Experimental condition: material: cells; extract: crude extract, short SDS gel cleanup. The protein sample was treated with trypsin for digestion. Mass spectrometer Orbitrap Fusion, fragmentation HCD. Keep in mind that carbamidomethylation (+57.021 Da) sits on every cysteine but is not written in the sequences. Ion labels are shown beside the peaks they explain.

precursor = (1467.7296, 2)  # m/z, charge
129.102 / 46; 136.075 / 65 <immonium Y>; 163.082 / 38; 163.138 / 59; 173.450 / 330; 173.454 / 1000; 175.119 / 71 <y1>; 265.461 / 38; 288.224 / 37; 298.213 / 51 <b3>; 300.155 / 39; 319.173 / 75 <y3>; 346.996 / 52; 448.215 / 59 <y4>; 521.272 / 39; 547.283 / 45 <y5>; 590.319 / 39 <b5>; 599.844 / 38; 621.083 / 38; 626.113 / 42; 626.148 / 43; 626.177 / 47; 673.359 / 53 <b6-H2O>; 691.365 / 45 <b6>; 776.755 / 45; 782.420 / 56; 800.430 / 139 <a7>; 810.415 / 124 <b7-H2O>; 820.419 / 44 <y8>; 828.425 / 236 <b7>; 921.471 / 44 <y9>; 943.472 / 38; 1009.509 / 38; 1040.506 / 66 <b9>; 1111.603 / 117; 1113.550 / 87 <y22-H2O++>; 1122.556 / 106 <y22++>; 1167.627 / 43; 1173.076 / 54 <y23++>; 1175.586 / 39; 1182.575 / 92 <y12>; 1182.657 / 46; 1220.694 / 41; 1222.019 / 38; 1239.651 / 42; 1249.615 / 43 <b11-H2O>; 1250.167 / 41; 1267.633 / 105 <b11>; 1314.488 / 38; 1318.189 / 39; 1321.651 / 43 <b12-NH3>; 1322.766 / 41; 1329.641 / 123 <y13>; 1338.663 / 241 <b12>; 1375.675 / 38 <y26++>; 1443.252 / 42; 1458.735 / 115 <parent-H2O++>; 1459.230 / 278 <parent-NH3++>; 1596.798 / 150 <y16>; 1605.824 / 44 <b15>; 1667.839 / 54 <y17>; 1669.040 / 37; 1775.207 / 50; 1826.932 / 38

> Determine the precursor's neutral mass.
First m/z − 1.00728, then × 2: 2933.445 Da.

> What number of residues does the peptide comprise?
Residue count: 28.

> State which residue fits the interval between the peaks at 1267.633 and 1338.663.
They sit 71.030 apart, and that matches alanine (A) (residue mass 71.037).

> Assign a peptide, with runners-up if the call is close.
AILYETHPDNIAPAVFGGFTSSVVESGR
Probability correct: 0.99

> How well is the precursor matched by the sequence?
Theoretical m/z = 1467.7352, thus error = -3.8 ppm.

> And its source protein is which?
Homoserine kinase (thrB, A0AA86E1C7, Sulfurospirillum multivorans), residues 120 to 147.